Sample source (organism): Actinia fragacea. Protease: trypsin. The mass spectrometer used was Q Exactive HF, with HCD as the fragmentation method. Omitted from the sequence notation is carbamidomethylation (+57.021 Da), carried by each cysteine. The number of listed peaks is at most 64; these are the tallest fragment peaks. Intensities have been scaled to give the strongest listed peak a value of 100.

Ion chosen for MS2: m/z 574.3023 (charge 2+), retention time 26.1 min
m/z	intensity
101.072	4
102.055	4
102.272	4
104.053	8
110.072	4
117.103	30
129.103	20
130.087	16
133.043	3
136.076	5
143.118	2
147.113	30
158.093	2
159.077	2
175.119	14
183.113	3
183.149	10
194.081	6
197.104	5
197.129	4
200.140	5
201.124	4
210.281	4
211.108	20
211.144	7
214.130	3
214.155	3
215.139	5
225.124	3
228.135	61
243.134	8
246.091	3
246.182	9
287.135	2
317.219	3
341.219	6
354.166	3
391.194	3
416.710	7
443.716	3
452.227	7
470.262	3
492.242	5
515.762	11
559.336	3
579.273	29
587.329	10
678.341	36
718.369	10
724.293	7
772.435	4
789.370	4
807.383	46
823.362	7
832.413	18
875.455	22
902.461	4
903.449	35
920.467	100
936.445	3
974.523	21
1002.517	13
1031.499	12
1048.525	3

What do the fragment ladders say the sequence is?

The precursor is at m/z 574.3023, its charge is 2+, and its neutral mass is 1146.590 Da.

y ions read from the C-terminal end; the starting point is water plus a proton (19.018):
y1 175.119: +156.101 = R
y3 391.194: +216.075 = tentatively D + T, or E + S, order unknown
y4 492.242: +101.048 = T
y5 579.273: +87.031 = S
y6 678.341: +99.068 = V
y7 807.383: +129.042 = E
y8 920.467: +113.084 = L/I
y9 1048.525: +128.058 = Q
What is left from the last y ion to MH+: 99.07 = V

b series, N-terminal residue first, counted from a proton (1.007):
b2 228.135: +227.128 = tentatively A + R, or L/I + N, or Q + V, order unknown
b3 341.219: +113.084 = L/I
b4 470.262: +129.043 = E

From these steps alone: VQLEVST[gap 216.075]R. Leu and Ile weigh the same, so both are written L.

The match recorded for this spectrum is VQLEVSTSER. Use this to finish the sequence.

SE weighs 216.075, for the gap of 216.075.
The peptide's calculated mass is 1146.588 Da.

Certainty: 99%
What each peak is: imm Q 101.07, imm E 102.06, y1-NH3 158.09, y1 175.12, a2 200.14, b2-NH3 211.11, int. LE-CO 215.14, int. LE-H2O 225.12, b2 228.14, int. LE 243.13, y2-NH3 287.14, b3 341.22, y3 391.19, y8-NH3^2+ 452.23, b4 470.26, y4 492.24, y9-H2O^2+ 515.76, y5 579.27, y6 678.34, y7-H2O 789.37, y7 807.38, y8-H2O 902.46, y8-NH3 903.45, y8 920.47, y9-NH3 1031.50, y9 1048.53